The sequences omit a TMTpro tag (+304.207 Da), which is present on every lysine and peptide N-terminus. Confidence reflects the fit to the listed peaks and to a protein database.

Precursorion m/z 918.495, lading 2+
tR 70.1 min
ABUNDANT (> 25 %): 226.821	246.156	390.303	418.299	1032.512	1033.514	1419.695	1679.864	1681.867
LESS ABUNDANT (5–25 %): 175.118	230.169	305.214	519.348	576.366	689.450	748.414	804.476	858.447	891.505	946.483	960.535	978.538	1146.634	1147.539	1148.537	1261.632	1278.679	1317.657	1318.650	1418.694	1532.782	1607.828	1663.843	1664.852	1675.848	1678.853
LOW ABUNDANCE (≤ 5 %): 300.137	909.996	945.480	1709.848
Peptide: ITGIDSSPAMIAEAR
Match confidence: very strong, 99%
Alternative assignments: n/a
Mods: only the fixed ones; Molecular formula: C72[13C]7H135N19[15N]2O26S; Monoisotopic mass: 1834.9783 Da; Share of listed intensity explained: 39%; Cleavages seen: 10 of 14; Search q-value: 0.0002; Observed mass: 1834.975 Da; Stretches of unproven order: P8-A9, M10-E13
Labelled peaks: 418.299 b1; 1032.512 y10; 390.303 a1; 246.156 y2; 804.476 b5; 305.214 intact tag; 1418.694 y14; 519.348 b2; 576.366 b3; 978.538 b7; 858.447 y8; 1147.539 y11; 689.450 b4; 175.118 y1; 891.505 b6; 960.535 b7-H2O; 1146.634 b9; 300.137 internal-PAM; 945.480 y9

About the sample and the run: Enzyme: trypsin. Note that the instrument was Orbitrap Fusion Lumos.